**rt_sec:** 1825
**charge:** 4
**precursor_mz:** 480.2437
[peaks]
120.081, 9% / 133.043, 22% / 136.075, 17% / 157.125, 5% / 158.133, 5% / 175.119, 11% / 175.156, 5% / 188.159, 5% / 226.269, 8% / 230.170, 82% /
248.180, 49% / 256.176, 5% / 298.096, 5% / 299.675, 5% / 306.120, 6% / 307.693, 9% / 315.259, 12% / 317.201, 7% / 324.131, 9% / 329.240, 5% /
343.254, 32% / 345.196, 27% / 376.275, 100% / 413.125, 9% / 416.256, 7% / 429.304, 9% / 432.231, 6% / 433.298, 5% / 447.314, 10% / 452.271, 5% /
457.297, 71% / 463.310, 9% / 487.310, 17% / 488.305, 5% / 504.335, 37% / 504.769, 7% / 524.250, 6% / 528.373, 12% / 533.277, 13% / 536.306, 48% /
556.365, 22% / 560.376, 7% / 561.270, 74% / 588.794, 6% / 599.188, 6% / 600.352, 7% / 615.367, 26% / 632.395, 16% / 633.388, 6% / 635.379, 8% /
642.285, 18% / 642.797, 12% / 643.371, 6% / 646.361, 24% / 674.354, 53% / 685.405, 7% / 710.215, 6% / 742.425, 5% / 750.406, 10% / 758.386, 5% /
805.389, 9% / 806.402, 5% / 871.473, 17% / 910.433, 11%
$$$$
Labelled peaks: 376.275 -> y1, 536.306 -> y2, 635.379 -> y3, 750.406 -> y4, 910.433 -> y5, 524.250 -> y6^2, 343.254 -> b1, 457.297 -> b2, 556.365 -> b3, 685.405 -> b4, 742.425 -> b5, 871.473 -> b6, 504.769 -> b7^2, 315.259 -> a1, 429.304 -> a2, 528.373 -> a3, 306.120 -> GEH-H2O internal, 324.131 -> GEH internal, 413.125 -> HC[Carbamidomethyl]D internal, 133.043 -> imm C(cam), 230.170 -> tag ion
Assignment: [TMT6plex]-LNVEGEHC[Carbamidomethyl]DVC[Carbamidomethyl]K[TMT6plex] [near certain, 99%]
PTMs: a TMT 6/10/11-plex tag on the N-terminus, carbamidomethylation on C8, carbamidomethylation on C11 and a TMT 6/10/11-plex tag on K12
Chemical formula: C74[13C]8H134N20[15N]2O26S2
Calculated mass: 1916.9490 Da
Intensity explained: 47%
Cleavages seen: 11 of 11
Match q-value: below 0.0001
Source protein: Laminin subunit beta-1 (LAMB1, P07942)
Location: 430-441
Taxon: Homo sapiens
Residues whose order the peaks leave open: none

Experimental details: The material is from Homo sapiens. The sample: strain: SaOS-2; material: osteosarcoma cells; tmt mix: MST4 overexpression and empty vector control, three replicates each. The proteins underwent trypsin digestion. Measured on Orbitrap Fusion (HCD).